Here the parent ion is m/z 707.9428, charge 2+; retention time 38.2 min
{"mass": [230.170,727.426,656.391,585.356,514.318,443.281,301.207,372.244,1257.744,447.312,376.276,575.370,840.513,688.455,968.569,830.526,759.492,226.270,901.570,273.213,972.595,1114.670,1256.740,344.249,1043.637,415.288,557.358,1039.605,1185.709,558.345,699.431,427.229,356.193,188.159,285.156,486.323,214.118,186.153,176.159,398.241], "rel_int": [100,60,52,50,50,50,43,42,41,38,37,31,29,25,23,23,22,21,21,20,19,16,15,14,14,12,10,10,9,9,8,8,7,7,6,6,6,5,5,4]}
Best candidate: (tmt)-AAAAAAALQAK(tmt)
Estimated probability: 99%
Mass error: +0.1 ppm
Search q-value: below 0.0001
Protein match: Large ribosomal subunit protein uL4 (RPL4, P36578)
Protein's organism: Homo sapiens
Order not fixed by the main ion series: none
Labelled peaks: 214.12 [AAA internal]; 230.17 [intact tag]; 273.21 [a1]; 285.16 [AAAA internal]; 301.21 [b1]; 344.25 [a2]; 372.24 [b2]; 376.28 [y1]; 415.29 [a3]; 443.28 [b3]; 447.31 [y2]; 486.32 [a4]; 514.32 [b4]; 557.36 [y3-H2O]; 558.35 [y3-NH3]; 575.37 [y3]; 585.36 [b5]; 656.39 [b6]; 688.46 [y4]; 699.43 [p-NH3(2+)]; 727.43 [b7]; 759.49 [y5]; 830.53 [y6]; 840.51 [b8]; 901.57 [y7]; 968.57 [b9]; 972.60 [y8]; 1039.61 [b10]; 1043.64 [y9]; 1114.67 [y10]

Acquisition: The sample under study is from Homo sapiens. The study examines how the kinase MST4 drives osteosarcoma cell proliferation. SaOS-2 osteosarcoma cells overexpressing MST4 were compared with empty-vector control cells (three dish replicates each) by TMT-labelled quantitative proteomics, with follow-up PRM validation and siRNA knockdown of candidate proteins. Sample details: strain: SaOS-2; material: osteosarcoma cells; tmt mix: MST4 overexpression and empty vector control, three replicates each. Protease used: trypsin. MS/MS on Orbitrap Fusion, fragmentation by HCD.